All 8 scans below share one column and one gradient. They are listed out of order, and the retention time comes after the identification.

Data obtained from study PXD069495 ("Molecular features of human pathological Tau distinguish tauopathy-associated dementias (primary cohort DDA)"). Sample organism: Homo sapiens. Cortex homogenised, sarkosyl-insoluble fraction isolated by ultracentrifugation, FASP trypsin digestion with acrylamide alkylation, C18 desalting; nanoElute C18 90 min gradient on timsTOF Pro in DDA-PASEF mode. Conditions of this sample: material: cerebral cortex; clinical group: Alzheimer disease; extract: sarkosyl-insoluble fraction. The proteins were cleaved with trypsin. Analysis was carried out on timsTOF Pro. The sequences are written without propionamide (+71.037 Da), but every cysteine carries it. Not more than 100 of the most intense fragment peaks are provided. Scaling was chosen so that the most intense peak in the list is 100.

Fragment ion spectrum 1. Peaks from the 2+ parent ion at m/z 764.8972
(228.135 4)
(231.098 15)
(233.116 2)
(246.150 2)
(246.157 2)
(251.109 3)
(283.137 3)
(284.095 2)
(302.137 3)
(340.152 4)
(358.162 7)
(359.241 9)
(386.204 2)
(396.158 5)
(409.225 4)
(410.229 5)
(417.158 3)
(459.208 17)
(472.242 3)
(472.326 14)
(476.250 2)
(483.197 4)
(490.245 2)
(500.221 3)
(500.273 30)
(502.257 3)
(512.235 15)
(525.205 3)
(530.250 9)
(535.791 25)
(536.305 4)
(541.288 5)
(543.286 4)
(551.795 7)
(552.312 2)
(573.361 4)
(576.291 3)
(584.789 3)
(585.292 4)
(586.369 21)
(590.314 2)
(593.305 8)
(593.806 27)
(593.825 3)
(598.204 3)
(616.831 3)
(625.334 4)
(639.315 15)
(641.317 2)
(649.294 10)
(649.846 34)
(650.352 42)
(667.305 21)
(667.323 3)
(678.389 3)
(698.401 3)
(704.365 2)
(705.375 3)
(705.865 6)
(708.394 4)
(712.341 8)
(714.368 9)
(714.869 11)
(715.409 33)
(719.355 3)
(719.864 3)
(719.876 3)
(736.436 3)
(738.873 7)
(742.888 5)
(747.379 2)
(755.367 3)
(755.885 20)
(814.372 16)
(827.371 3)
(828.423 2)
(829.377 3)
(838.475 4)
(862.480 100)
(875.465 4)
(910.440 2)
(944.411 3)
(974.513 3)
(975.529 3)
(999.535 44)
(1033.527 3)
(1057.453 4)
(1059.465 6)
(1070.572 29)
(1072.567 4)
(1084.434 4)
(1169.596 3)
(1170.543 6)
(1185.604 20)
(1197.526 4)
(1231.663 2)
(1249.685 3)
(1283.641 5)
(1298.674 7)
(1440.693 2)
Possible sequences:
1. TELDAHFENLLAR [high, 99%]
Annotation: internal NL at 228.135, b2 at 231.098, y2 at 246.157, internal ELD-H2O at 340.152, internal ELD at 358.162, y3 at 359.241, b4 at 459.208, y4 at 472.326, y8(2+) at 500.273, b5-H2O at 512.235, b5 at 530.250, y9(2+) at 535.791, y10-NH3(2+) at 584.789, y5 at 586.369, y10(2+) at 593.305, b6-H2O at 649.294, y11(2+) at 649.846, y11(2+) 13C at 650.352, b6 at 667.305, y12-NH3(2+) at 705.865, y12(2+) at 714.368, y12(2+) 13C at 714.869, y6 at 715.409, precursor-H2O(2+) at 755.885, b7 at 814.372, y7 at 862.480, y8 at 999.535, b9 at 1057.453, y9 at 1070.572, b10 at 1170.543, y10 at 1185.604, b11 at 1283.641, y11 at 1298.674
Elution time: 65.2 minutes

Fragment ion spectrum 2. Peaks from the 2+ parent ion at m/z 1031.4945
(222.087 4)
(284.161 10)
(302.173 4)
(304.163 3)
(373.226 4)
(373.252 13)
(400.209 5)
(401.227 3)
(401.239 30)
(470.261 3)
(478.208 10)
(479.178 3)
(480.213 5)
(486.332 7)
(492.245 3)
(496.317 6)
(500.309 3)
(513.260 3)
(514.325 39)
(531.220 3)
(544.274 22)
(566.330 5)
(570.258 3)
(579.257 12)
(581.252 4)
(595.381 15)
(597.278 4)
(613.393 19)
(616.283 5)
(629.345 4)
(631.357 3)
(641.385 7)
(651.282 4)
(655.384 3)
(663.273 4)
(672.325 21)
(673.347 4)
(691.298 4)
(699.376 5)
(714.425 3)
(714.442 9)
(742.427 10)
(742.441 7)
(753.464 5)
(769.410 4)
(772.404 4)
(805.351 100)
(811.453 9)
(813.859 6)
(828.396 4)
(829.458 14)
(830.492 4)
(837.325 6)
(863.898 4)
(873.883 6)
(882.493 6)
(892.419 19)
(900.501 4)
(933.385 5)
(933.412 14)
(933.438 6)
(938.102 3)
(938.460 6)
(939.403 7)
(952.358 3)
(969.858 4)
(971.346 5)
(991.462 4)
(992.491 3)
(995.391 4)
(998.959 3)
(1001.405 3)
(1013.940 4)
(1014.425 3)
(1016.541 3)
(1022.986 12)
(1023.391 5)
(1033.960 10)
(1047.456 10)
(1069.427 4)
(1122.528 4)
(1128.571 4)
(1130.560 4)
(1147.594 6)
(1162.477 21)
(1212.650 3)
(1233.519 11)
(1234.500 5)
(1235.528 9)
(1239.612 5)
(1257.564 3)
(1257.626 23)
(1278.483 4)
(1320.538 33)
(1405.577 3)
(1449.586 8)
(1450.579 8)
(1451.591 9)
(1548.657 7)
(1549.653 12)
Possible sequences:
1. TSLVIVESADNQPETCER [high, 99%]
Annotation: b3-H2O at 284.161, b3 at 302.173, y2 at 304.163, b4 at 401.239, y3 at 478.208, a5 at 486.332, b5-H2O at 496.317, b5 at 514.325, y4 at 579.257, b6-H2O at 595.381, b6 at 613.393, a7 at 714.442, b7 at 742.441, y6 at 805.351, b8-H2O at 811.453, b8 at 829.458, b9-H2O at 882.493, b9 at 900.501, y7 at 933.412, precursor-NH3(2+) at 1022.986, y8 at 1047.456, y9 at 1162.477, y10 at 1233.519, b12-H2O at 1239.612, b12 at 1257.626, y11 at 1320.538, y12 at 1449.586, y12 13C at 1450.579, y12 13C2 at 1451.591, y13 at 1548.657, y13 13C at 1549.653
Elution time: 51.3 minutes

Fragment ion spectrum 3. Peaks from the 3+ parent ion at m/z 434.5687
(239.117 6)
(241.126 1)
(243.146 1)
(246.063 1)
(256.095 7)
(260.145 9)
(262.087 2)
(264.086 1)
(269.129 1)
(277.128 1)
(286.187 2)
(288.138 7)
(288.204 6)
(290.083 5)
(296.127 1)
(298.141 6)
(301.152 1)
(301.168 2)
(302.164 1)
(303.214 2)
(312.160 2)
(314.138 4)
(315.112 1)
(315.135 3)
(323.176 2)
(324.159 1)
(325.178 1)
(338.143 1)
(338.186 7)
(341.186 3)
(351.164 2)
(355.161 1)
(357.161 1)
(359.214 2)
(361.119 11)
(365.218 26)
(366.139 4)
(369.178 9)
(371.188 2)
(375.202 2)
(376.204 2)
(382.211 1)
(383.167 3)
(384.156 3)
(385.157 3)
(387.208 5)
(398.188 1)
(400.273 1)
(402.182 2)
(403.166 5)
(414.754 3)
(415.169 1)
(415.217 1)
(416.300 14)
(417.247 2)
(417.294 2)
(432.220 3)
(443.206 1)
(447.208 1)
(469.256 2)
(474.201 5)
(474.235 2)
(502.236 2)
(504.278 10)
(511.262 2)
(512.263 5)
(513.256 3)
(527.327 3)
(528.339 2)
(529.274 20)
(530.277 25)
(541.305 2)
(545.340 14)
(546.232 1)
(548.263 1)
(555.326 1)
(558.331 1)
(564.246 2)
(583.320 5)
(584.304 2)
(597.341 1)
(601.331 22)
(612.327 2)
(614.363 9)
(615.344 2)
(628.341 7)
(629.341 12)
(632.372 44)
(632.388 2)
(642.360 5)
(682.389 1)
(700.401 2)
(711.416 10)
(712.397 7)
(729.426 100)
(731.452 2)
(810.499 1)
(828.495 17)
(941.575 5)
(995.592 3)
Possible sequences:
1. ADCLVPSEIRK [high, 99%]
Annotation: internal CL-CO at 260.145, internal DC-CO at 262.087, y2-NH3 at 286.187, internal CL at 288.138, internal DC at 290.083, internal PSE-H2O at 296.127, y2 at 303.214, internal PSE at 314.138, b3 at 361.119, y6(2+) at 365.218, internal CLV at 387.208, internal DCL at 403.166, y7(2+) at 414.754, y3 at 416.300, b4 at 474.201, internal DCLV at 502.236, y4-H2O at 527.327, y4 at 545.340, internal PSEIR at 583.320, y5-H2O at 614.363, y5-NH3 at 615.344, y5 at 632.372, y6-H2O at 711.416, y6-NH3 at 712.397, y6 at 729.426, y7 at 828.495, y8 at 941.575
Elution time: 34.0 minutes

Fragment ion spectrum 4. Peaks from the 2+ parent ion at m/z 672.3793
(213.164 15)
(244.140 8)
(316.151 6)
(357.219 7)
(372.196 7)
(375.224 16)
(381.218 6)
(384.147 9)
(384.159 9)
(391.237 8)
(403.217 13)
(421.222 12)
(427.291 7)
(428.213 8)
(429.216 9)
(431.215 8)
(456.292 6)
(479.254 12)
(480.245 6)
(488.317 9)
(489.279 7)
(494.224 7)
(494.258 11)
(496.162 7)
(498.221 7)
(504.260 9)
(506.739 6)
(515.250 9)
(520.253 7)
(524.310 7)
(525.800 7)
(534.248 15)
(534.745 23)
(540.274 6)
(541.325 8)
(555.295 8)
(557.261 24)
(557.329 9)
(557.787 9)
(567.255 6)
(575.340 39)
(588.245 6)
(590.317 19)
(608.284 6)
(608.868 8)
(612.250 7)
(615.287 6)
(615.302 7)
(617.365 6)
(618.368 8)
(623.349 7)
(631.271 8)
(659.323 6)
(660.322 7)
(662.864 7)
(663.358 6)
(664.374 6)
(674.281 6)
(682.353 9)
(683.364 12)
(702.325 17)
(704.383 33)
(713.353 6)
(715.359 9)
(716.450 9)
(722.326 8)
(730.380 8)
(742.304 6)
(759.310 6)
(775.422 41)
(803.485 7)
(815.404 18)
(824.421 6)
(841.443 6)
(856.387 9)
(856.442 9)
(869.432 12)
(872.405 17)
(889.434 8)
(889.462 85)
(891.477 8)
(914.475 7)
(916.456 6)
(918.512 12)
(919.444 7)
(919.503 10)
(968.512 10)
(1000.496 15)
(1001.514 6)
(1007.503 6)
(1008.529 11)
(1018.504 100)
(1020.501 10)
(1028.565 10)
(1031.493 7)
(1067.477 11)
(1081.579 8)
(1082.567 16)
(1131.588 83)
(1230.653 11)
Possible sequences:
1. IVIENAESIDLK [high, 99%]
Annotation: internal SID at 316.151, y3 at 375.224, internal IENA at 428.213, y5-H2O at 557.329, y10-NH3(2+) at 557.787, y5 at 575.340, y6 at 704.383, y7 at 775.422, b8 at 856.442, y8 at 889.462, y9-H2O at 1000.496, y9 at 1018.504, y10 at 1131.588, y11 at 1230.653
Elution time: 58.3 minutes

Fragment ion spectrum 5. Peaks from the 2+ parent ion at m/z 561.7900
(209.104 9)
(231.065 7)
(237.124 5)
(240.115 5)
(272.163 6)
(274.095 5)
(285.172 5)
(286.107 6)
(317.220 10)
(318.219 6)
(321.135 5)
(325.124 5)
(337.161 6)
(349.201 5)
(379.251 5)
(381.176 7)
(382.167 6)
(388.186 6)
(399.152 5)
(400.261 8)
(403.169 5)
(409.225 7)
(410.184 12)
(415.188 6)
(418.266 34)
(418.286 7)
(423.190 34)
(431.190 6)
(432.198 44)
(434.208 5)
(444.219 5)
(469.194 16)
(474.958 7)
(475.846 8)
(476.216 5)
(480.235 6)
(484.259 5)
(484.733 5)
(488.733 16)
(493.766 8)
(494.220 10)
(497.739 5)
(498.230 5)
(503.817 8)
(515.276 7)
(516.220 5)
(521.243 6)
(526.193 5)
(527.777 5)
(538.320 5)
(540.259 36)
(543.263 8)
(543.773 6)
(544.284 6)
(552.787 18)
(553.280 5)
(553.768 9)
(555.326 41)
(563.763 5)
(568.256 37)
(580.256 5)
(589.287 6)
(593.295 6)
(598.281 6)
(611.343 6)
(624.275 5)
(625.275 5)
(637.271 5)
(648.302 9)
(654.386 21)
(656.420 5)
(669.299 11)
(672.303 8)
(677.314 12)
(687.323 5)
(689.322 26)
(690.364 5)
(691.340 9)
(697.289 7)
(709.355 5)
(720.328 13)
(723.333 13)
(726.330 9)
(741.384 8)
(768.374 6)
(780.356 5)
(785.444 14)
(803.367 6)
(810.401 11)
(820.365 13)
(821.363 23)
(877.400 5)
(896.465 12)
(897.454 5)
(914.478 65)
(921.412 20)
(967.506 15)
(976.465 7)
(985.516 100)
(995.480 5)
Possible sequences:
1. HAEMVHTGLK [high, 99%]
Annotation: b2 at 209.104, internal TGL at 272.163, y3 at 317.220, y4-H2O at 400.261, y4 at 418.266, b8-H2O(2+) at 423.190, b8(2+) at 432.198, b4 at 469.194, y9-H2O(2+) at 484.259, b9(2+) at 488.733, a5 at 540.259, precursor-H2O(2+) at 552.787, precursor-NH3(2+) at 553.280, y5 at 555.326, b5 at 568.256, y6 at 654.386, y7 at 785.444, y8-H2O at 896.465, y8-NH3 at 897.454, y8 at 914.478, y9-H2O at 967.506, b9 at 976.465, y9 at 985.516
Elution time: 2.8 minutes

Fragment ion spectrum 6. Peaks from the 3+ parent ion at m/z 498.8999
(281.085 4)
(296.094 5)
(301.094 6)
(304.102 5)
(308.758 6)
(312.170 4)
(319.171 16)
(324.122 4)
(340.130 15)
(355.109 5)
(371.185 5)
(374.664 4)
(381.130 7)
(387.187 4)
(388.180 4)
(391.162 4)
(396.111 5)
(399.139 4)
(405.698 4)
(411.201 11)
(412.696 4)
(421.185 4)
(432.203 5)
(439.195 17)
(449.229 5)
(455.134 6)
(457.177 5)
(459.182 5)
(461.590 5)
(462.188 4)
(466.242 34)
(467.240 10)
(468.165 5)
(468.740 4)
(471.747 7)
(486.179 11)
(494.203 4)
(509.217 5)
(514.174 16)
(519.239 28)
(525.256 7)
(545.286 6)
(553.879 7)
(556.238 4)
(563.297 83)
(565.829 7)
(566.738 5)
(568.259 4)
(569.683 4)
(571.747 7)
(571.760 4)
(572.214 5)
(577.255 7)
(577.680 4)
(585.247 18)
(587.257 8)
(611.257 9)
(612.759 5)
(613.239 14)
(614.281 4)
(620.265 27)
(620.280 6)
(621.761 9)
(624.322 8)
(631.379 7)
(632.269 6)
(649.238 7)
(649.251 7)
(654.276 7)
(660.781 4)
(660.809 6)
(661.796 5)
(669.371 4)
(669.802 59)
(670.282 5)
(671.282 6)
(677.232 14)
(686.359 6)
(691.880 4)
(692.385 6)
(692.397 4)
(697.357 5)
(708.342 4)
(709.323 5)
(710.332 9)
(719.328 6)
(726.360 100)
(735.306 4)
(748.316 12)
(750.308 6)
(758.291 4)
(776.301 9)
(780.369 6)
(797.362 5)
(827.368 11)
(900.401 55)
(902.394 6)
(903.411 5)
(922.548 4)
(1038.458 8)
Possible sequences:
1. GVVSDHCYPFSGR [high, 99%]
Annotation: y3 at 319.171, internal VSDH at 439.195, y4 at 466.242, internal SDHC at 514.174, y8(2+) at 519.239, y5-H2O at 545.286, y5 at 563.297, y10-H2O(2+) at 611.257, y10(2+) at 620.265, b11(2+) at 632.269, b12(2+) at 660.781, y11(2+) at 669.802, y6-H2O at 708.342, y6-NH3 at 709.323, y12-H2O(2+) at 710.332, y12(2+) at 719.328, y6 at 726.360, y7 at 900.401
Elution time: 37.8 minutes

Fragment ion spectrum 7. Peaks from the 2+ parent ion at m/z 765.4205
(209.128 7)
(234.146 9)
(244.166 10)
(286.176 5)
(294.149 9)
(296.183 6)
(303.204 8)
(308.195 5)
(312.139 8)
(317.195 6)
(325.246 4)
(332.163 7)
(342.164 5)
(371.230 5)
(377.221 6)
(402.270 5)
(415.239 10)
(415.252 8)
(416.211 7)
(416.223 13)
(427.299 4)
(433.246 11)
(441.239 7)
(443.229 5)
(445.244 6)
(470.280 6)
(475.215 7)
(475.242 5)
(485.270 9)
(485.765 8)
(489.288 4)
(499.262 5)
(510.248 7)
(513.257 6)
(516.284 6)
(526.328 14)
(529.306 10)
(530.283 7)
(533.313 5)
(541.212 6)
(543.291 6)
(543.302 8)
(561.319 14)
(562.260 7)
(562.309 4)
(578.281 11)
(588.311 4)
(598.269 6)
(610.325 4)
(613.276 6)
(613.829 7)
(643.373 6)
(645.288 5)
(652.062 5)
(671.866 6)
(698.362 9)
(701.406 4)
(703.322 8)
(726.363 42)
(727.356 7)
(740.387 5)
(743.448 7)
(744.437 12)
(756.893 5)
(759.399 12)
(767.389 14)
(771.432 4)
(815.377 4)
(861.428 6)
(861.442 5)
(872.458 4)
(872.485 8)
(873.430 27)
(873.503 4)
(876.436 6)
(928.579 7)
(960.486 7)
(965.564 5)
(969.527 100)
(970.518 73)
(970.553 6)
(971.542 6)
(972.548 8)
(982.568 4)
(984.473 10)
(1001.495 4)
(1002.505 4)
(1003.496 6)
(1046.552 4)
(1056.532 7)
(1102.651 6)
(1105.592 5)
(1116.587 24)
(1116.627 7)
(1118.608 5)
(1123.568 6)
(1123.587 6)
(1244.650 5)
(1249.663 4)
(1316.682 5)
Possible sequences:
1. TLAQFPETLLGDPK [high, 99%]
Annotation: y2 at 244.166, b3 at 286.176, y3-NH3 at 342.164, y4 at 416.211, y9(2+) at 485.270, y5 at 529.306, b5-H2O at 543.291, y11-H2O(2+) at 613.829, precursor-NH3(2+) at 756.893, y8 at 872.485, y9 at 969.527, y10 at 1116.587, y11 at 1244.650
Elution time: 78.4 minutes

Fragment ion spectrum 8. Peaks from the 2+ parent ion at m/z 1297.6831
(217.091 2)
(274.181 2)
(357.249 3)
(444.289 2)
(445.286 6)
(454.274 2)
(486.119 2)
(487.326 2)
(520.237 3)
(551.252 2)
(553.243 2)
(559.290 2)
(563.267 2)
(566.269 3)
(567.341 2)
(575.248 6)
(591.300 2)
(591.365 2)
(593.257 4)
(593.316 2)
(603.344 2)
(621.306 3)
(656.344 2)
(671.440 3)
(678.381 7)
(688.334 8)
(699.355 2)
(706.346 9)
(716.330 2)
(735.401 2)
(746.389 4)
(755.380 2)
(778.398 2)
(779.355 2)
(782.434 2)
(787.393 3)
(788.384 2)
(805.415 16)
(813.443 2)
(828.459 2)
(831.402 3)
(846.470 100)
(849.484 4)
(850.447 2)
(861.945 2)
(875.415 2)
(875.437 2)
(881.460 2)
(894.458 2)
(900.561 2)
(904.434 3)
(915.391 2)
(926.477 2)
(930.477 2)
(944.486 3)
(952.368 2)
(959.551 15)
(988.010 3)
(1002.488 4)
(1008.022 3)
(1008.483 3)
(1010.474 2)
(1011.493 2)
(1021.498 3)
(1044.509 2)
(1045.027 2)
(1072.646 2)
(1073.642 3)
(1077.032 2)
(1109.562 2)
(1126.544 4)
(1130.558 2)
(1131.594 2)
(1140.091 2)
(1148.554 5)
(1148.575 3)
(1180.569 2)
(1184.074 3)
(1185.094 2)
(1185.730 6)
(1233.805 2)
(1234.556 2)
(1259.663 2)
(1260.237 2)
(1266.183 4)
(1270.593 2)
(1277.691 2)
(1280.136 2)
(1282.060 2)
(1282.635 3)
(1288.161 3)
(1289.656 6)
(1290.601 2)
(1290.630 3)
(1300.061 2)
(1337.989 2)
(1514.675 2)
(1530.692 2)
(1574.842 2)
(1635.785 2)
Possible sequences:
1. ESVNYLVSQQNM(+15.99)LLIPASFSPLK [high, 99%]
Annotation: y3 at 357.249, y4 at 444.289, b5-H2O at 575.248, b5 at 593.257, y6 at 678.381, b6-H2O at 688.334, b6 at 706.346, b7-H2O at 787.393, b7-NH3 at 788.384, b7 at 805.415, y8-H2O at 828.459, y8 at 846.470, b8-NH3 at 875.415, y9 at 959.551, b9-H2O at 1002.488, y10 at 1072.646, b10-H2O at 1130.558, y20-NH3(2+) at 1131.594, y20(2+) at 1140.091, b10 at 1148.554, y11 at 1185.730, y14 at 1574.842, b14 at 1635.785
Elution time: 96.3 minutes